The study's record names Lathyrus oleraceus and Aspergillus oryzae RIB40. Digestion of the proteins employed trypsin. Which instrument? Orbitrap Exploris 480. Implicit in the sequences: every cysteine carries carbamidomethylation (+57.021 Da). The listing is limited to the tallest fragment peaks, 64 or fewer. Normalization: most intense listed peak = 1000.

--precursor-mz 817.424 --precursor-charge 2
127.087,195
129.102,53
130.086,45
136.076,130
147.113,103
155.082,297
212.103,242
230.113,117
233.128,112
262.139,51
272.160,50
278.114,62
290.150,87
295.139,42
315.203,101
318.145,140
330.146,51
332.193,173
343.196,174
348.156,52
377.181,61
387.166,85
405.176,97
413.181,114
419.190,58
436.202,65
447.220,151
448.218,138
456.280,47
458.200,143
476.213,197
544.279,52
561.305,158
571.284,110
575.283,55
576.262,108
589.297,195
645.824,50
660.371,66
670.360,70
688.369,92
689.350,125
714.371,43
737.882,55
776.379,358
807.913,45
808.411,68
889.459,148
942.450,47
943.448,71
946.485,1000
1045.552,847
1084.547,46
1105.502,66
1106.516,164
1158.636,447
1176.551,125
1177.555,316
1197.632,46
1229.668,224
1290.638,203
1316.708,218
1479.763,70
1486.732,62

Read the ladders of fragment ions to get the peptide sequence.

For the precursor at m/z 817.424 in charge state 2+, the neutral mass is 1632.833 Da.

y series read C-terminus first; origin at water plus a proton (19.018):
y1 147.113: +128.095 = K
y3 332.193: +185.080 = possibly A + N, or G + Q
y4 447.220: +115.027 = D
y5 576.262: +129.042 = E
y6 689.350: +113.088 = L/I
y7 776.379: +87.029 = S
y8 889.459: +113.080 = L/I
y9 946.485: +57.026 = G
y10 1045.552: +99.067 = V
y11 1158.636: +113.084 = L/I
y12 1229.668: +71.032 = A
y13 1316.708: +87.040 = S
y14 1479.763: +163.055 = Y
Remaining mass between the last y ion and MH+: 154.08 = possibly G + P

Stepping through the b ions from the N-terminus, beginning from a proton (1.007):
b2 155.082: +154.075 = possibly G + P
b3 318.145: +163.063 = Y
b4 405.176: +87.031 = S
b5 476.213: +71.037 = A
b6 589.297: +113.084 = L/I
b7 688.369: +99.072 = V

So far the sequence reads <154.075>YSALVGLSLED<185.080>K, with masses in place of the unread parts. Leu and Ile weigh the same, so both are written L.

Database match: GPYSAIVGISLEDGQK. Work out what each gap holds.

GP accounts for the 154.075 gap (calc. 154.074).
GQ accounts for the 185.080 gap (calc. 185.080).
Whole peptide: calculated 1632.836 Da, measured 1632.833.

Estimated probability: 99%
Peak annotations:
147.113,y1
332.193,y3
447.220,y4
576.262,y5
689.350,y6
776.379,y7
889.459,y8
946.485,y9
1045.552,y10
1158.636,y11
1229.668,y12
1316.708,y13
1479.763,y14
155.082,b2
318.145,b3
405.176,b4
476.213,b5
589.297,b6
688.369,b7
129.102,y1-H2O
130.086,y1-NH3
387.166,b4-H2O
458.200,b5-H2O
571.284,b6-H2O
670.360,b7-H2O
127.087,a2
290.150,a3
377.181,a4
448.218,a5
561.305,a6
660.371,a7
272.160,internal SAI
330.146,internal PYS-H2O
348.156,internal PYS
419.190,internal PYSA
136.076,imm(Y)